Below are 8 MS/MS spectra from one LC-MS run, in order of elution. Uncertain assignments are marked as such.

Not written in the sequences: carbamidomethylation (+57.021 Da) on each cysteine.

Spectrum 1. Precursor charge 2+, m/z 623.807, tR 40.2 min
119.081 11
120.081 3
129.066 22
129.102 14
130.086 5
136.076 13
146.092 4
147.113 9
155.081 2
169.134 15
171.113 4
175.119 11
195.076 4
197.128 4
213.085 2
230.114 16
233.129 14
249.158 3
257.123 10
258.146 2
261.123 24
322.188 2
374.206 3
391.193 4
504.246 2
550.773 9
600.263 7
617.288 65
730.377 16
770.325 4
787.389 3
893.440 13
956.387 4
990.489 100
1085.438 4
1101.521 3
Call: GAQPYIPESER
Reliability: confident
Fragment annotation: 129.066 -> b2 | 136.076 -> imm Y | 175.119 -> y1 | 233.129 -> internal PY-CO | 257.123 -> b3 | 261.123 -> internal PY | 374.206 -> internal PYI | 391.193 -> y3 | 550.773 -> y9-H2O^2 | 600.263 -> y5-NH3 | 617.288 -> y5 | 730.377 -> y6 | 893.440 -> y7 | 990.489 -> y8 | 1101.521 -> y9-NH3

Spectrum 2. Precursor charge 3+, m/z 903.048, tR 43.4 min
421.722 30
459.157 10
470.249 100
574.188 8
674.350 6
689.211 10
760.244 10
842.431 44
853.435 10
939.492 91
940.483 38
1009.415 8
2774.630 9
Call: M(+15.99)YQGAGGEAGAPMDDDDAPPAGSTGAGPK
Reliability: possible
Alternative assignments: MYQGAGGEAGAPM(+15.99)DDDDAPPAGSTGAGPK, unlikely
Too few site-determining ions to place the modification firmly.
Fragment annotation under the best match: 421.722 -> y10^2 | 459.157 -> internal PMDD | 470.249 -> y11^2 | 674.350 -> y8 | 689.211 -> internal PMDDDD | 842.431 -> y10 | 939.492 -> y11 | 1009.415 -> b11

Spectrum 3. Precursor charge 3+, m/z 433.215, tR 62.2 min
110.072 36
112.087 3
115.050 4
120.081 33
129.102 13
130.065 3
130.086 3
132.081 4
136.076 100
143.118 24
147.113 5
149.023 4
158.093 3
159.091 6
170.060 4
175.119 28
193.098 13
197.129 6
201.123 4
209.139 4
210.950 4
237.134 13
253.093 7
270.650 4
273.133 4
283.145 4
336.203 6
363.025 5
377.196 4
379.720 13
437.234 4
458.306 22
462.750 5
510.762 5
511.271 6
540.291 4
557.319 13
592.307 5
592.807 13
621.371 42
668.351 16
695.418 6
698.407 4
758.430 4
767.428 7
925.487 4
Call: GGYFDHYGIIR
Reliability: confident
Fragment annotation: 110.072 -> imm H | 112.087 -> imm R-NH3 | 115.050 -> b2 | 120.081 -> imm F | 136.076 -> imm Y | 158.093 -> y1-NH3 | 175.119 -> y1 | 253.093 -> internal DH | 379.720 -> y6^2 | 437.234 -> y7^2 | 458.306 -> y4 | 510.762 -> y8^2 | 592.307 -> y9^2 | 621.371 -> y5 | 758.430 -> y6

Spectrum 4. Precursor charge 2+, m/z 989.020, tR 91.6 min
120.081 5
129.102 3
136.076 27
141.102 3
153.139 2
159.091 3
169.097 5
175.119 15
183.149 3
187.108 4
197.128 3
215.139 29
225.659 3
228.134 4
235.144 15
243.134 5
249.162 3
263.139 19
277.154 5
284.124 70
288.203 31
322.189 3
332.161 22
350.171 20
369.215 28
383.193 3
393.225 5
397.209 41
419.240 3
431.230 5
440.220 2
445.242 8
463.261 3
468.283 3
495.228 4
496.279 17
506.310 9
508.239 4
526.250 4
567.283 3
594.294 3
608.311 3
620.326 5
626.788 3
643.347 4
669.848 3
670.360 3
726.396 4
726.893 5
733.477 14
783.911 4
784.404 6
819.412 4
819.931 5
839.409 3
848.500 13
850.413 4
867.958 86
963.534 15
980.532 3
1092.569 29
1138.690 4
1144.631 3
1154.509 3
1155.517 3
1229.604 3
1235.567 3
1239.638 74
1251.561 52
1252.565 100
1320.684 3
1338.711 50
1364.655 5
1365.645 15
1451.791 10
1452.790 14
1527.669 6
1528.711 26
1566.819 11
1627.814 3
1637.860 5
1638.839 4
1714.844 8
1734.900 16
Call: EIPADIVFEDDKVLAFR
Reliability: confident
Fragment annotation: 120.081 -> imm F | 141.102 -> internal PA-CO | 169.097 -> internal PA | 175.119 -> y1 | 215.139 -> a2 | 243.134 -> b2 | 284.124 -> internal PAD | 322.189 -> y2 | 393.225 -> y3 | 397.209 -> internal IPAD | 496.279 -> internal PADIV | 506.310 -> y4 | 508.239 -> b5-H2O | 526.250 -> b5 | 620.326 -> y10^2 | 643.347 -> internal PADIVF | 669.848 -> y11^2 | 726.396 -> y12^2 | 726.893 -> y12^2 isotope | 733.477 -> y6 | 783.911 -> y13^2 | 784.404 -> b14-NH3^2 | 848.500 -> y7 | 867.958 -> y15^2 | 963.534 -> y8 | 1092.569 -> y9 | 1239.638 -> y10 | 1320.684 -> y11-H2O | 1338.711 -> y11 | 1451.791 -> y12 | 1452.790 -> y12 isotope | 1566.819 -> y13 | 1637.860 -> y14 | 1638.839 -> b15-NH3 | 1734.900 -> y15
Another precursor seems to contribute: YVSVYLPGEESWYDLR, charge 2, m/z 988.47; its peaks: 263.139 -> b2 | 288.203 -> y2 | 350.171 -> b3 | 839.409 -> y6 | 1154.509 -> y9 | 1251.561 -> y10 | 1364.655 -> y11

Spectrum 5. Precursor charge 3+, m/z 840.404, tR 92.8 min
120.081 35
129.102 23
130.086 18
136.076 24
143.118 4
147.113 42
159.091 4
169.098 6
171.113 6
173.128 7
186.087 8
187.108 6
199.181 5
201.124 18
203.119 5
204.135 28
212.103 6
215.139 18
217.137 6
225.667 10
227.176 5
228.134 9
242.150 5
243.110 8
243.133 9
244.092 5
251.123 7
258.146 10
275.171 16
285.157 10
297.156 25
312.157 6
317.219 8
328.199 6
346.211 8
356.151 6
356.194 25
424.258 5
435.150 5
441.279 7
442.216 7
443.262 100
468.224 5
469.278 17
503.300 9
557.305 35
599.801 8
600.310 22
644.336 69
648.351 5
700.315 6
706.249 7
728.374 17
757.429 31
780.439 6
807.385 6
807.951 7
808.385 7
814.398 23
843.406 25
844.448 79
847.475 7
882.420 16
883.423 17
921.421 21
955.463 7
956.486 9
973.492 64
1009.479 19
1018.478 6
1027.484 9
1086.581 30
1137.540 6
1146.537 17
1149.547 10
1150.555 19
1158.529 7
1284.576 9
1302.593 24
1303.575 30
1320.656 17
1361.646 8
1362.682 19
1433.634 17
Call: LGNALMQDPSMSGMLESLSNPAQK
Reliability: confident
Fragment annotation: 129.102 -> y1-H2O | 130.086 -> y1-NH3 | 143.118 -> a2 | 147.113 -> y1 | 169.098 -> internal PA | 171.113 -> b2 | 173.128 -> internal SL-CO | 186.087 -> internal NA | 201.124 -> internal SL | 212.103 -> internal NP | 215.139 -> internal LE-CO | 243.110 -> internal GNA | 243.133 -> internal LE | 244.092 -> internal QD | 258.146 -> y2-NH3 | 275.171 -> y2 | 285.157 -> b3 | 297.156 -> internal PAQ | 328.199 -> y3-H2O | 346.211 -> y3 | 356.194 -> b4 | 441.279 -> a5 | 443.262 -> y4 | 469.278 -> b5 | 557.305 -> y5 | 600.310 -> b6 | 644.336 -> y6 | 728.374 -> b7 | 757.429 -> y7 | 843.406 -> b8 | 844.448 -> y8 | 956.486 -> y9-NH3 | 973.492 -> y9 | 1009.479 -> b10-H2O | 1027.484 -> b10 | 1086.581 -> y10 | 1158.529 -> b11 | 1284.576 -> b13-H2O | 1302.593 -> b13 | 1361.646 -> y13 | 1433.634 -> b14

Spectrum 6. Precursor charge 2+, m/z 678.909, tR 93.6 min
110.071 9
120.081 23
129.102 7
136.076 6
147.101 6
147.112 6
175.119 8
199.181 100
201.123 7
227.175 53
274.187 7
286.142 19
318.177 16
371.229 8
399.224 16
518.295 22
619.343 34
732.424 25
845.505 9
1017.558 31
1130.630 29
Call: LILGDIITSINGK
Reliability: confident
Fragment annotation: 129.102 -> y1-H2O | 147.112 -> y1 | 199.181 -> a2 | 201.123 -> internal SI | 227.175 -> b2 | 286.142 -> internal LGD | 318.177 -> y3 | 399.224 -> internal ILGD | 518.295 -> y5 | 619.343 -> y6 | 732.424 -> y7 | 845.505 -> y8 | 1017.558 -> y10 | 1130.630 -> y11

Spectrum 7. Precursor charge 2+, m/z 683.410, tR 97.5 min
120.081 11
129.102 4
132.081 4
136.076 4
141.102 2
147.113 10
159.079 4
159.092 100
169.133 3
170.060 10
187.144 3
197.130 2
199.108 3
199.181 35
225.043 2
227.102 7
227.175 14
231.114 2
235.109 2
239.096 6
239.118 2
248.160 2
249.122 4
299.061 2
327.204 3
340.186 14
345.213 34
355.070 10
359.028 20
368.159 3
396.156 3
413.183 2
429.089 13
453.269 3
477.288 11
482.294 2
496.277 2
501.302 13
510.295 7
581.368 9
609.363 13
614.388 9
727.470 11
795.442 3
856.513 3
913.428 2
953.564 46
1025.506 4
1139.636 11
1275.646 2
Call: LIWPELIGVPTK
Reliability: confident
Fragment annotation: 129.102 -> y1-H2O | 147.113 -> y1 | 159.092 -> imm W | 169.133 -> internal VP-CO | 197.130 -> internal VP | 199.108 -> internal PT | 199.181 -> a2 | 227.102 -> internal PE | 227.175 -> b2 | 248.160 -> y2 | 327.204 -> y3-H2O | 340.186 -> internal PEL | 345.213 -> y3 | 413.183 -> internal WPE | 453.269 -> internal PELI | 477.288 -> y9^2 | 501.302 -> y5 | 510.295 -> internal PELIG | 609.363 -> internal PELIGV | 614.388 -> y6 | 727.470 -> y7 | 856.513 -> y8 | 953.564 -> y9 | 1139.636 -> y10

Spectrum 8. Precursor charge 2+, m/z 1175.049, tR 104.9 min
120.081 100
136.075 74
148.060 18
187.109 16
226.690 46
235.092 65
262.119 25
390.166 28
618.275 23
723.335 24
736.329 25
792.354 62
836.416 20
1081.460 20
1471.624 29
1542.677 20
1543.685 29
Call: LGYPYELDNYNEAFNLVVSE
Reliability: probable
Fragment annotation: 120.081 -> imm F | 136.075 -> imm Y | 148.060 -> y1 | 187.109 -> internal VS | 235.092 -> y2 | 262.119 -> internal FN | 390.166 -> internal PYE | 618.275 -> internal PYELD | 723.335 -> b6 | 836.416 -> b7 | 1471.624 -> b12 | 1542.677 -> b13 | 1543.685 -> b13 isotope

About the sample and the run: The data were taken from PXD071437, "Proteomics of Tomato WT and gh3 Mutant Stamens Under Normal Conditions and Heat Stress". The sample derives from Solanum lycopersicum. The sample: strain: Micro-Tom; material: stamens from 10 mm floral buds. Cleaved with trypsin. For these measurements the instrument was Q Exactive.